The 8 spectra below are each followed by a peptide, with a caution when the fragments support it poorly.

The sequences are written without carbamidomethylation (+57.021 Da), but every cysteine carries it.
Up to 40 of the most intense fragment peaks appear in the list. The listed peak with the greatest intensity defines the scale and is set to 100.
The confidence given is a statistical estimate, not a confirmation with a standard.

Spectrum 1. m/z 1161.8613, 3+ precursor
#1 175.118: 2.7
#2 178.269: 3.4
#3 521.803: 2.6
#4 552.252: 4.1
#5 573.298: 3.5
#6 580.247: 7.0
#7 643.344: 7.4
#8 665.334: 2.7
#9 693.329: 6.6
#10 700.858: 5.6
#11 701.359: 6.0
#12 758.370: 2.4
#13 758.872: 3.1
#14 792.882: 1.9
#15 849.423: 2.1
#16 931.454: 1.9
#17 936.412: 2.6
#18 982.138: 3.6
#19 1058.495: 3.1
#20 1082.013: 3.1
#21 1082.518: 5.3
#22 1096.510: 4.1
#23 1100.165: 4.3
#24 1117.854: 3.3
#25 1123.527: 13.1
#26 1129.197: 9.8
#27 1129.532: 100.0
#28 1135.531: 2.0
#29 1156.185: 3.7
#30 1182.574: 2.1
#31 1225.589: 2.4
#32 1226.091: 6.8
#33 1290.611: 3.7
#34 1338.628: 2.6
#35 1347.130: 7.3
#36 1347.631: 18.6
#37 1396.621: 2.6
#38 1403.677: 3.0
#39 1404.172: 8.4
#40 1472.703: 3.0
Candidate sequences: no confident match

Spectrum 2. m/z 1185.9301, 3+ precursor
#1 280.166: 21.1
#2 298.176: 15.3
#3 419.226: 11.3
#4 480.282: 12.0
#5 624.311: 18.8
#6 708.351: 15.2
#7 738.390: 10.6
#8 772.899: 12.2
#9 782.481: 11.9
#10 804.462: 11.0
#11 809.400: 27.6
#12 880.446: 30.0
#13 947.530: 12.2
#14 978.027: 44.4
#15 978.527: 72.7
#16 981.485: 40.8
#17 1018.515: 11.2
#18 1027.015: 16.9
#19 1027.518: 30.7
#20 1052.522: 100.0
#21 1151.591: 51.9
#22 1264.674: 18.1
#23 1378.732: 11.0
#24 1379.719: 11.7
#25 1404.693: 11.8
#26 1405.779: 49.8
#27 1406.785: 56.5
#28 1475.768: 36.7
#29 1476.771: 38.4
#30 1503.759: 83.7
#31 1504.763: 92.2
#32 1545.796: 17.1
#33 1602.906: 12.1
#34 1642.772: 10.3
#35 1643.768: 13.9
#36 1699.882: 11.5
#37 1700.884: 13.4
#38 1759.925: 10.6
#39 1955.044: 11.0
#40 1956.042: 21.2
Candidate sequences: no reliable match

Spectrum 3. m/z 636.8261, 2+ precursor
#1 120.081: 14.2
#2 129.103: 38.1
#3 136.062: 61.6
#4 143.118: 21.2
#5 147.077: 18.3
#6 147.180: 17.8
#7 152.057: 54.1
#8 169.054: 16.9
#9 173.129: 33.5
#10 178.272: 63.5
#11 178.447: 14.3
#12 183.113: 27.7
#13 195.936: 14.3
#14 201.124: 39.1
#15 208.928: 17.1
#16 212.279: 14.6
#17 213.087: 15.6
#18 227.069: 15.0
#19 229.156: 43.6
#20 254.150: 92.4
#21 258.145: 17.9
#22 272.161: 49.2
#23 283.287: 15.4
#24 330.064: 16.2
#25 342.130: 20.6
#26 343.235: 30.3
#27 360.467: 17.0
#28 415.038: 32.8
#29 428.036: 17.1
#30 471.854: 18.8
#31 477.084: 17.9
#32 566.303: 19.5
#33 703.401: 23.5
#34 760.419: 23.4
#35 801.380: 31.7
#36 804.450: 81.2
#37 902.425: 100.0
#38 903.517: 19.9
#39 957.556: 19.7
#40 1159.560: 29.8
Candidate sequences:
1) ISAVTATSTT[Phospho]IK: 60%
2) ISAVTATS[Phospho]TTIK: 20%
3) ISAVTAT[Phospho]STTIK: 10%
4) ISAVTATST[Phospho]TIK: 5%
Ion assignments for the leading candidate: 129.103 y1-18 | 173.129 a2 | 183.113 b2-18 | 201.124 b2 | 254.150 b3-18 | 258.145 int. SAV | 272.161 b3 | 343.235 y3-98 | 703.401 y7-98 | 801.380 y7 | 804.450 y8-98 | 902.425 y8 | 903.517 y9-98 | 1159.560 y11

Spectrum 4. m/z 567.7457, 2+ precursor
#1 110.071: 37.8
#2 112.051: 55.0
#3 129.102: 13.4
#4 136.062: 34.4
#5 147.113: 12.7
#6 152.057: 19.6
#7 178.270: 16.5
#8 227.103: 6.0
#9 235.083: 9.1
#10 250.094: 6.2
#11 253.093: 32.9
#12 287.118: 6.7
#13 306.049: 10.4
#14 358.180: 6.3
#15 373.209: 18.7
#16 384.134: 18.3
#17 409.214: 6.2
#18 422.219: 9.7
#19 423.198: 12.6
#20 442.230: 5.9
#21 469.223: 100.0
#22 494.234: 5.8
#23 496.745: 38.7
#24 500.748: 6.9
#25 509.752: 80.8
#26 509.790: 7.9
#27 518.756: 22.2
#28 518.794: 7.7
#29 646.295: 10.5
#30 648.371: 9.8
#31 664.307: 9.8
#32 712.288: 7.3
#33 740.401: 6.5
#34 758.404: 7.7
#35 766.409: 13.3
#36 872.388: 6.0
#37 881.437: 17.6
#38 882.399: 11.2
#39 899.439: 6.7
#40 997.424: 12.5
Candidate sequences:
1) HDGIATS[Phospho]PEK: 95%
2) HDGIAT[Phospho]SPEK: 5%
Ion assignments for the leading candidate: 110.071 immonium H | 129.102 y1-18 | 147.113 y1 | 235.083 b2-18 | 253.093 b2 | 373.209 y3 | 423.198 b4 | 442.230 y4-98 | 494.234 b5 | 518.756 precursor-98(2+) | 664.307 b7-98 | 712.288 y6 | 882.399 y8 | 899.439 y9-98 | 997.424 y9

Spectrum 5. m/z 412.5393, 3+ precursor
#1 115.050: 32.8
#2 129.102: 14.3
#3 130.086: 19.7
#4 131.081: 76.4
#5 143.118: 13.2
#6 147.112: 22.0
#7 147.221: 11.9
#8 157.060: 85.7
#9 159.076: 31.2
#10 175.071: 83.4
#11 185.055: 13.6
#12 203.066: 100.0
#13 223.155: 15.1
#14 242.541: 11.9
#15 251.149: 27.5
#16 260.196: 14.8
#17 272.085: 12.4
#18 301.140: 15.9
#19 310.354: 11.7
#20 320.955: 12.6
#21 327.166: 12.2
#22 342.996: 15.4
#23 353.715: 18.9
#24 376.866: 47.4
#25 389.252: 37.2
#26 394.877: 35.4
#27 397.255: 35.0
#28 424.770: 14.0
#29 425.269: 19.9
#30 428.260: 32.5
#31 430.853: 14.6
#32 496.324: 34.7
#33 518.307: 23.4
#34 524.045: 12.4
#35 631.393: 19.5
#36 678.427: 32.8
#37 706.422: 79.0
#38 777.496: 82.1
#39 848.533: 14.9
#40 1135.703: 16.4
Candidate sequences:
1) SDSAVS[Phospho]IVHLK: 99%
Ion assignments: 129.102 y1-18 | 130.086 y1-17 | 131.081 int. SA-28 | 147.112 y1 | 159.076 int. SA | 175.071 a2 | 185.055 b2-18 | 203.066 b2 | 223.155 int. HL-28 | 251.149 int. HL | 260.196 y2 | 272.085 b3-18 | 389.252 y7-98(2+) | 397.255 y3 | 424.770 y8-98(2+) | 496.324 y4 | 678.427 y6-98 | 777.496 y7-98 | 848.533 y8-98

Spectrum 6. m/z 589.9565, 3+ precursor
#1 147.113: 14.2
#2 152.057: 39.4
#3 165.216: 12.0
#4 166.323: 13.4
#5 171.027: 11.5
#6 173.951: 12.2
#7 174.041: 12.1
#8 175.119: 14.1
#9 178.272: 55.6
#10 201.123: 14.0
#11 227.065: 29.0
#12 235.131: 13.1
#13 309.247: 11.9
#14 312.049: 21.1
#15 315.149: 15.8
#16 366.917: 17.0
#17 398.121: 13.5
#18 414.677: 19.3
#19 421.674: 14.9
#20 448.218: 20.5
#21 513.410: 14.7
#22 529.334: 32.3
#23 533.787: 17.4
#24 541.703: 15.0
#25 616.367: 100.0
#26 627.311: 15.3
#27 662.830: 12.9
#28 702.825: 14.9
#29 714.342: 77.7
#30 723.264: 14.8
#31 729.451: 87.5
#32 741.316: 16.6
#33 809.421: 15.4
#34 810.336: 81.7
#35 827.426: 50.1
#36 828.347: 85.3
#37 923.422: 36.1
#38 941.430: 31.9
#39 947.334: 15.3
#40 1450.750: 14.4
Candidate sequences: unassigned

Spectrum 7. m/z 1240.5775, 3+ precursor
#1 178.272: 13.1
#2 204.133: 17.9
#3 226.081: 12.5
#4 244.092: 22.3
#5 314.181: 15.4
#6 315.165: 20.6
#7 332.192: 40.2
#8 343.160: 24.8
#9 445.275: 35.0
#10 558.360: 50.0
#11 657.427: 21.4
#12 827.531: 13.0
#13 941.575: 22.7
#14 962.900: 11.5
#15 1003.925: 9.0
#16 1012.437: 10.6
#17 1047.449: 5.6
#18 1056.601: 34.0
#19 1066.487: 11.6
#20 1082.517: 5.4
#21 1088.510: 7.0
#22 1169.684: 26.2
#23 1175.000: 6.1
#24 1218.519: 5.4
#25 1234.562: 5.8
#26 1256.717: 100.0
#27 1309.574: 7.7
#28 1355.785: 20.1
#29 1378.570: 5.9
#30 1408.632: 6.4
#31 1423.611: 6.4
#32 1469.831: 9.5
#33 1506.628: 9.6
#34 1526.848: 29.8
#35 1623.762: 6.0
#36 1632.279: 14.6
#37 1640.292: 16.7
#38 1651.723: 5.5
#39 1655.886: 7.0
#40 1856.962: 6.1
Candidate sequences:
1) SS[Phospho]SVPSSTNSHNLQNENSNEGNVSLDNGLVLIQGK: 35%
2) SSS[Phospho]VPSSTNSHNLQNENSNEGNVSLDNGLVLIQGK: 35%
3) S[Phospho]SSVPSSTNSHNLQNENSNEGNVSLDNGLVLIQGK: 15%
Ion assignments for the leading candidate: 204.133 y2 | 244.092 b3-98 | 314.181 y3-18 | 315.165 y3-17 | 332.192 y3 | 343.160 b4-98 | 445.275 y4 | 558.360 y5 | 657.427 y6 | 827.531 y8 | 941.575 y9 | 1056.601 y10 | 1169.684 y11 | 1234.562 precursor-18(3+) | 1256.717 y12 | 1355.785 y13 | 1378.570 b13 | 1408.632 b14-98 | 1469.831 y14 | 1506.628 b14 | 1526.848 y15 | 1640.292 y31(2+) | 1651.723 b16-98 | 1655.886 y16 | 1856.962 y18

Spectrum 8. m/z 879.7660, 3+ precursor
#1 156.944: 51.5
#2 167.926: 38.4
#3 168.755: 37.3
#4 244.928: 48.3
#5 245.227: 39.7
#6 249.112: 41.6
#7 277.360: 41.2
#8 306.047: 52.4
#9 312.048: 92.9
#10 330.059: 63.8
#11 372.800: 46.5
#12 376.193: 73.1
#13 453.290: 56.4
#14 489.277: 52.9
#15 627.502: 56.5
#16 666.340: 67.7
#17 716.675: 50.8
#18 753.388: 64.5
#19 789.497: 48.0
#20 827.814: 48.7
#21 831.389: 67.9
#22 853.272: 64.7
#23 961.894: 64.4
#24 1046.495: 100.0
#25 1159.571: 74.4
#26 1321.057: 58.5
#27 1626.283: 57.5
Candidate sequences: unknown

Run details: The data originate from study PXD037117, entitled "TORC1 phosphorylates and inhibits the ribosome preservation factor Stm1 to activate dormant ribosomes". Organisms in this study: Saccharomyces cerevisiae and Homo sapiens. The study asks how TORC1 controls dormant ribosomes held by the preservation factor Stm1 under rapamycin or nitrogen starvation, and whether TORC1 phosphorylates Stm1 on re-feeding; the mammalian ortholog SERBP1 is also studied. The peptides were measured on Orbitrap Fusion Lumos.